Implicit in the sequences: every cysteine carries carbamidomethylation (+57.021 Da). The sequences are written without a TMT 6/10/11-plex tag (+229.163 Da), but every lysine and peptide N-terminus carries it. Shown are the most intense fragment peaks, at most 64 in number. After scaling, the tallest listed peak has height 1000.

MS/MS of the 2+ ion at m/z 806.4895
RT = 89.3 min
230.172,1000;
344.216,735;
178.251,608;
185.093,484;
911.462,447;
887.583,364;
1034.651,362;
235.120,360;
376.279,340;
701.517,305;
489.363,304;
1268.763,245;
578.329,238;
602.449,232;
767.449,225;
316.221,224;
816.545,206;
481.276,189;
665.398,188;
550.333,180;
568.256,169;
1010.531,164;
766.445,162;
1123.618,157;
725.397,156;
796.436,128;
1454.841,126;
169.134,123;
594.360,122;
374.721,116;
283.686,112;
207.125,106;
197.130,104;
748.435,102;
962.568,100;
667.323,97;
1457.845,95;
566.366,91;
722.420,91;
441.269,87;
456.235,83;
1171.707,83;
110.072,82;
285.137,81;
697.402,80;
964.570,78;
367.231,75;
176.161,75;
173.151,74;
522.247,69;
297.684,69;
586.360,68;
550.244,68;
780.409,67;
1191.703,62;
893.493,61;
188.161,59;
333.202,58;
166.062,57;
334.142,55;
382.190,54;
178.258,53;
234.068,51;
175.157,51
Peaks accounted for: 110.072 -> imm H | 207.125 -> internal PH-CO | 230.172 -> tag ion | 235.120 -> internal PH | 285.137 -> internal HF | 316.221 -> a1 | 334.142 -> internal FAD | 344.216 -> b1 | 376.279 -> y1 | 382.190 -> internal PHF | 441.269 -> b2 | 456.235 -> b6++ | 489.363 -> y2 | 550.333 -> a3 | 568.256 -> internal PHFAD | 578.329 -> b3 | 586.360 -> y8++ | 602.449 -> y3 | 667.323 -> internal PHFADV | 697.402 -> a4 | 701.517 -> y4 | 725.397 -> b4 | 796.436 -> b5 | 816.545 -> y5 | 887.583 -> y6 | 911.462 -> b6 | 1010.531 -> b7 | 1034.651 -> y7 | 1123.618 -> b8 | 1171.707 -> y8 | 1268.763 -> y9
Putative peptide: NPHFADVLLK (near certain, 99%)
Modified residues: only the fixed ones; Elemental formula: C70[13C]8H124N16[15N]2O18; Monoisotopic mass: 1610.9550 Da; Mass error: +5.9 ppm; Explained intensity: 64%; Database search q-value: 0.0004; Source protein: Lipid II isoglutaminyl synthase (glutamine-hydrolyzing) subunit GatD (gatD, B8G284); Location: 207-216; Protein's organism: Desulfitobacterium hafniense; Neutral mass: 1610.964 Da

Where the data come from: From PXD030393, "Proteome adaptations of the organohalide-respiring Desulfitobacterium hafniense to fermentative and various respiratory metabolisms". The sample was prepared from Desulfitobacterium hafniense DCB-2. Conditions of this sample: strain: DCB-2; material: cells; extract: OFF-Gel peptide fraction; fraction: 09. Enzymatic digestion was performed using trypsin. Run on Orbitrap Fusion Lumos, fragmented with HCD.